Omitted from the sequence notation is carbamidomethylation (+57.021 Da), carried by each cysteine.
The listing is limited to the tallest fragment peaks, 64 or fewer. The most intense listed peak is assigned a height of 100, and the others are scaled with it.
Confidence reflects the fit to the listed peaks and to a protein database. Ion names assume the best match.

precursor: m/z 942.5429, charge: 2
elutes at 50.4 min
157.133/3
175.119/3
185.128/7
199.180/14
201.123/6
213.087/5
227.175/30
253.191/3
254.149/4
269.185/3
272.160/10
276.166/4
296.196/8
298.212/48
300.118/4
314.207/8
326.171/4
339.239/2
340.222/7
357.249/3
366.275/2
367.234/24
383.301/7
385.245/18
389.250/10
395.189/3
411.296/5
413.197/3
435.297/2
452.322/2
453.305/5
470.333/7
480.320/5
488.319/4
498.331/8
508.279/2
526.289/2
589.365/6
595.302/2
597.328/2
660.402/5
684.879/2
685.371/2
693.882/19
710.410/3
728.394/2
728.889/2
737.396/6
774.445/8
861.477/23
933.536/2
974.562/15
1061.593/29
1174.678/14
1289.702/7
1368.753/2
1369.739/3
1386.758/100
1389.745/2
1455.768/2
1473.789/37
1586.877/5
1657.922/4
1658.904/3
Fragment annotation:
| m/z | ion |
|---|---|
| 175.119 | y1+ +R |
| 276.166 | y2+ +T |
| 389.250 | y3+ +L |
| 488.319 | y4+ +V |
| 589.365 | y5+ +T |
| 660.402 | y6+ +A |
| 774.445 | y7+ +N |
| 861.477 | y8+ +S |
| 974.562 | y9+ +L |
| 1061.593 | y10+ +S |
| 1174.678 | y11+ +L |
| 1289.702 | y12+ +D |
| 1386.758 | y13+ +P |
| 693.882 | y13++ |
| 1473.789 | y14+ +S |
| 737.396 | y14++ |
| 1586.877 | y15+ +L |
| 1657.922 | y16+ +A |
| 227.175 | b2+ +LL |
| 298.212 | b3+ +A |
| 411.296 | b4+ +L |
| 498.331 | b5+ +S |
| 710.410 | b7+ +PD |
| 1368.753 | y13-H2O+ |
| 1369.739 | y13-NH3+ |
| 684.879 | y13-H2O++ |
| 685.371 | y13-NH3++ |
| 1455.768 | y14-H2O+ |
| 728.394 | y14-H2O++ |
| 728.889 | y14-NH3++ |
| 480.320 | b5-H2O+ |
| 199.180 | a2+ |
| 383.301 | a4+ |
| 470.333 | a5+ |
| 933.536 | parent-H2O++ |
| 157.133 | int. LA-CO |
| 185.128 | int. LA |
| 201.123 | int. LS |
| 213.087 | int. PD |
| 254.149 | int. ALS-H2O |
| 272.160 | int. ALS |
| 296.196 | int. LSL-H2O |
| 300.118 | int. SPD |
| 314.207 | int. LSL |
| 326.171 | int. PDL |
| 385.245 | int. LALS |
| 526.289 | int. PDLSL |
Peptide call: LLALSPDLSLSNATVLTR (confidence 0.99)
Molecular formula: C83H146N22O27
Monoisotopic mass: 1883.0728 Da
Precursor mass error: -0.8 ppm
Explained intensity: 88%
Bonds covered: 16 of 17
Taxon: Homo sapiens
Order not fixed by the main ion series: none

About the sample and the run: Sampled organism(s): Homo sapiens. Fragmentation was carried out by HCD.